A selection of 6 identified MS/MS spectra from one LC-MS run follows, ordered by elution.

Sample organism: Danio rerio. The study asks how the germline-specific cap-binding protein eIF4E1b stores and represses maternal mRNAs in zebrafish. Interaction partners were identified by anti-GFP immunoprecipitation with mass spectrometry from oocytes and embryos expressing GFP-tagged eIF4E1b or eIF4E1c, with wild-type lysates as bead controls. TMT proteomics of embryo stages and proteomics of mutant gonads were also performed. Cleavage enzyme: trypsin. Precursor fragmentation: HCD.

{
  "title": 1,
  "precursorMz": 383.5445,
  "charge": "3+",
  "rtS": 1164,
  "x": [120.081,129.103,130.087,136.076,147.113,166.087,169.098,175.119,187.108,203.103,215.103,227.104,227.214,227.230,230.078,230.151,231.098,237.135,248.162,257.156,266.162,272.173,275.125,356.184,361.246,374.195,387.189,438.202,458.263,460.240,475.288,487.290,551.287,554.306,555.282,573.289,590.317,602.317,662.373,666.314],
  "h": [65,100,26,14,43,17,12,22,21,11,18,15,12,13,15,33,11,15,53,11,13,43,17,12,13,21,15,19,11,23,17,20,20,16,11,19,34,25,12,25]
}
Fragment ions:
147.11: y1
248.16: y2
361.25: y3
475.29: y4
590.32: y5
230.15: b2
460.24: b4
129.10: y1-H2O
130.09: y1-NH3
458.26: y4-NH3
573.29: y5-NH3
Candidates, best first:
* TKTEVDNLTK | 0.99
Calculated mass: 1147.6085 Da; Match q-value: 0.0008; Order not fixed by the main ion series: T1-K2, T3-E4

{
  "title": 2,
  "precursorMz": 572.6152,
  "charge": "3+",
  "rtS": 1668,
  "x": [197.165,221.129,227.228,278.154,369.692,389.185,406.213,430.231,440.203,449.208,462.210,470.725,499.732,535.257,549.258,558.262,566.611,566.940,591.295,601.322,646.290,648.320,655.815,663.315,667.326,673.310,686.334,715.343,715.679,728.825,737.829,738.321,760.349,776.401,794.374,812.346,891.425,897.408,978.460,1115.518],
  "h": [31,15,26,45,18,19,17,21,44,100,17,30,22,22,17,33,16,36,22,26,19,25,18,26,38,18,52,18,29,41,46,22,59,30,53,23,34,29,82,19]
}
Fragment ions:
278.15: y2
406.21: y3
535.26: y4
663.32: y5
776.40: y6
891.43: y7
978.46: y8
1115.52: y9
558.26: y9 2+
673.31: y11 2+
449.21: y11 3+
737.83: y12 2+
794.37: y13 2+
601.32: b5
369.69: b6 2+
470.73: b8 2+
591.30: b10 2+
655.82: b11 2+
389.19: y3-NH3
646.29: y5-NH3
549.26: y9-H2O 2+
728.83: y12-H2O 2+
462.21: b8-NH3 2+
566.61: prec-H2O 3+
566.94: prec-NH3 3+
Candidates, best first:
* KLETEHSDLQEQMK | 0.99
Calculated mass: 1714.8196 Da; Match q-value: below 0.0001; Order not fixed by the main ion series: T4-E5, M13-K14

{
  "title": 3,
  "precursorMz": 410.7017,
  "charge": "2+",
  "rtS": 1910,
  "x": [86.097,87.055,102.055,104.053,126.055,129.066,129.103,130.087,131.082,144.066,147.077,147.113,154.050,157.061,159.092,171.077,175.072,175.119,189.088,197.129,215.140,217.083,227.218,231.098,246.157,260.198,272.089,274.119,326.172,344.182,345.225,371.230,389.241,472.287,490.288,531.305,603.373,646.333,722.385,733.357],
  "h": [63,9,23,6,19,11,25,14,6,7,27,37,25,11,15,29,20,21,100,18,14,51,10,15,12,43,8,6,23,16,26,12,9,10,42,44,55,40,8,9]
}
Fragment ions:
175.12: y1
246.16: y2
345.23: y3
531.31: y4
646.33: y5
175.07: b2
157.06: b2-H2O
272.09: b3-H2O
147.08: a2
159.09: imm. W
Candidates, best first:
* SSDWVAR | 0.99
Calculated mass: 819.3875 Da; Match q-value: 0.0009; Order not fixed by the main ion series: none

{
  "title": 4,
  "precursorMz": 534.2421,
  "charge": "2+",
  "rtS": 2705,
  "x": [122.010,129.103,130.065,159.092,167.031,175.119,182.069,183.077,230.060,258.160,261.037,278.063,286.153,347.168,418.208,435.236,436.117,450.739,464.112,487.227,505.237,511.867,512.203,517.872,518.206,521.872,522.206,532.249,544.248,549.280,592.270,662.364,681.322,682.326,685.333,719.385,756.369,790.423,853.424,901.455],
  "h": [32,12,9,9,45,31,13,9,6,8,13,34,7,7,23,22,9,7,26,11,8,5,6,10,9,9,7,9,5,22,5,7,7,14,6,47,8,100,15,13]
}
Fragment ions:
175.12: y1
435.24: y3
549.28: y4
662.36: y5
719.39: y6
790.42: y7
278.06: b2
418.21: y3-NH3
532.25: y4-NH3
901.46: y8-NH3
261.04: b2-NH3
122.01: a1
Candidates, best first:
* C[+45.9877]QAGLNPYR | 0.90

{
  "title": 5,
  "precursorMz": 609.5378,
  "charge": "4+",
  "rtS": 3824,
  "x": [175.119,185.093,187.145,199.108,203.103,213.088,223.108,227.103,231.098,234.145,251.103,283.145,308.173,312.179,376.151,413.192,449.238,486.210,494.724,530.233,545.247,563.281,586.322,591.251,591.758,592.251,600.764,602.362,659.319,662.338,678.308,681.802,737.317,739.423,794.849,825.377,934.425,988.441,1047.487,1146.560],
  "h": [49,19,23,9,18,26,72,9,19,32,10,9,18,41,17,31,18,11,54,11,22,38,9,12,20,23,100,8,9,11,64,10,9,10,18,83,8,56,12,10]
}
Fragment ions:
175.12: y1
602.36: y5
739.42: y6
681.80: y11 2+
794.85: y13 2+
530.23: y13 3+
586.32: b6
737.32: y12-H2O 2+
Candidates, best first:
* AGKDITFNPEDDDYDHQLSVR | 0.90
Calculated mass: 2434.1037 Da; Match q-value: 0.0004; Order not fixed by the main ion series: A1-T6, F7-N8, P9-E10, D11-D15, Q17-V20

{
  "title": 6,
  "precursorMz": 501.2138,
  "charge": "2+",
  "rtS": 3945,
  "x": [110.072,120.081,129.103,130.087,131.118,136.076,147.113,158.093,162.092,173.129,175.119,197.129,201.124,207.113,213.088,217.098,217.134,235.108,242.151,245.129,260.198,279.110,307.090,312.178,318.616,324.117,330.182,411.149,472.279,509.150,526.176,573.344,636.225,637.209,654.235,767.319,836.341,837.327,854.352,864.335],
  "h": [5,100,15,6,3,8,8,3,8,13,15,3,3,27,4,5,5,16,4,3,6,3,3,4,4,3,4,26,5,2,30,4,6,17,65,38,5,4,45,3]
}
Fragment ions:
175.12: y1
324.12: y2
411.15: y3
526.18: y4
654.24: y5
767.32: y6
854.35: y7
235.11: b2
158.09: y1-NH3
307.09: y2-NH3
509.15: y4-NH3
636.23: y5-H2O
637.21: y5-NH3
318.62: y5-H2O 2+
836.34: y7-H2O
837.33: y7-NH3
217.10: b2-H2O
330.18: b3-H2O
207.11: a2
173.13: internal SI-CO
201.12: internal SI
242.15: internal IQ
120.08: imm. F
Candidates, best first:
* FSIQDSC[+45.9877]R | 0.90